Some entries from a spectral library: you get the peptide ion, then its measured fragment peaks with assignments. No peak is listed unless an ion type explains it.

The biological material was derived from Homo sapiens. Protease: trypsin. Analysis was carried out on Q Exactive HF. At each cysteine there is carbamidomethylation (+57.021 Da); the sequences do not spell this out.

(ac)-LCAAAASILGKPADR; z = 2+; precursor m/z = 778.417
128.106  649 [a1]
175.119  793 [y1]
387.167  674 [b3]
529.244  370 [b5]
643.347  999 [y6]
756.437  885 [y7]
956.549  897 [y9]
1027.580  995 [y10]
1098.616  809 [b11]
1240.693  375 [y13]
Probability: 90%